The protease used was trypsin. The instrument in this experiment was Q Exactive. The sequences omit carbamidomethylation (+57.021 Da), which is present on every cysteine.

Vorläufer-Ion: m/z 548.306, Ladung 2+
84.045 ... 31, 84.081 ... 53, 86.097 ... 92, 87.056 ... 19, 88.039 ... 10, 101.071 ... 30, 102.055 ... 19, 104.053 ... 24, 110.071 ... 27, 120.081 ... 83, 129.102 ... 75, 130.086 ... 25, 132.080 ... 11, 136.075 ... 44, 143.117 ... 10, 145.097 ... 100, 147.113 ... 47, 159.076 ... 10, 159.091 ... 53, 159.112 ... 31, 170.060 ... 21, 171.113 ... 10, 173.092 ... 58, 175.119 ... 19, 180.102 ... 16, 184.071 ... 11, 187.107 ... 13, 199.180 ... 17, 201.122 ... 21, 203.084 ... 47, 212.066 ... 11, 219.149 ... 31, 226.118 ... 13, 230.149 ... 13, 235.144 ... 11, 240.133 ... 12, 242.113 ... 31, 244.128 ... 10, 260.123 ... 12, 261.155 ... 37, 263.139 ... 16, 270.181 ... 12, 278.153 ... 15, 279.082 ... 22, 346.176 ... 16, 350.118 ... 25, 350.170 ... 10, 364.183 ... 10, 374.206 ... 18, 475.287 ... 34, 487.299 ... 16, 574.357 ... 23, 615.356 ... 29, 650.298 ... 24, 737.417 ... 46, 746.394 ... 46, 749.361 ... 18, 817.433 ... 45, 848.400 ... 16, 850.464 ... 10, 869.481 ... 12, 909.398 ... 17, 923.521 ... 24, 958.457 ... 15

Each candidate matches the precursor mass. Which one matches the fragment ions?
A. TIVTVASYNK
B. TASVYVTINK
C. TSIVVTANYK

Selected: B, TASVYVTINK. The counts of b and y ions that match are 2 for A, 8 for B and 1 for C.

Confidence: 0.99
Labelled peaks:
* 84.08 = K-NH3 immonium
* 86.10 = L/I immonium
* 87.06 = N immonium
* 129.10 = y_1-H2O
* 130.09 = y_1-NH3
* 136.08 = Y immonium
* 145.10 = a_2
* 147.11 = y_1
* 173.09 = b_2
* 242.11 = b_3-H2O
* 244.13 = y_2-NH3
* 260.12 = b_3
* 261.16 = y_2
* 346.18 = internal-YVT-H2O
* 350.17 = internal-SVY
* 364.18 = internal-YVT
* 475.29 = y_4
* 574.36 = y_5
* 737.42 = y_6
* 923.52 = y_8